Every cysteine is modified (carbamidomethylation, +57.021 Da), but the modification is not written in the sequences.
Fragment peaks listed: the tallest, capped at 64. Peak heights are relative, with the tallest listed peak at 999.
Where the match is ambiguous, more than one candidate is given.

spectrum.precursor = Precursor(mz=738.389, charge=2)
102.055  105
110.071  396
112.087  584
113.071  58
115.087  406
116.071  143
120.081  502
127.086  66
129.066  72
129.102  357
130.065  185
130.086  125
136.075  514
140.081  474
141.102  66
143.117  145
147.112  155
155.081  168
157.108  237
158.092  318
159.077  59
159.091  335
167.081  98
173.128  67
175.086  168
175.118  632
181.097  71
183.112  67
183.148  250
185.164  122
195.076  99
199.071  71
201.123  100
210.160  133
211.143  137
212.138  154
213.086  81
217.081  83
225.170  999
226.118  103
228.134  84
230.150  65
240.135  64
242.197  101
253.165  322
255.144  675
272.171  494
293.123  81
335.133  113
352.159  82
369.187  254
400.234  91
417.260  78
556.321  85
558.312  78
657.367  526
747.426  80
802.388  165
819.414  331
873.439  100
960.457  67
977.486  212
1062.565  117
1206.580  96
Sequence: RLFWTDTGINPR
ID confidence: 0.99
Modifications: none; Chemical formula: C67H102N20O18; Explained intensity: 49%; Bond coverage: 8 of 11; Protein match: Pro-epidermal growth factor (EGF, P01133); Species: Homo sapiens; Measured neutral mass: 1474.763 Da
Marked peaks:
  112.087 R-NH3 immonium
  120.081 F immonium
  157.108 y1-H2O
  158.092 y1-NH3
  159.077 internal TG
  159.091 W immonium
  175.118 y1
  199.071 internal TD-H2O
  217.081 internal TD
  228.134 internal IN
  242.197 a2
  253.165 b2-NH3
  255.144 y2-NH3
  272.171 y2
  369.187 y3-NH3
  400.234 b3-NH3
  417.260 b3
  556.321 y5
  657.367 y6
  802.388 b6-NH3
  819.414 b6
  873.439 y8
  960.457 b8-NH3
  977.486 b8
  1206.580 y10

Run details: Sample species: Homo sapiens. The study asks whether protein cargo in exosomes stays ubiquitylated, by profiling the proteome and ubiquitylation sites of human urinary exosomes. Exosome proteins were fractionated and analysed as a total proteome. Ubiquitin-remnant peptides were enriched by immunoprecipitation to map ubiquitylation sites and linkage types. Recorded for this sample: material: urinary exosomes. Protease used: trypsin. Ion dissociation was performed by HCD.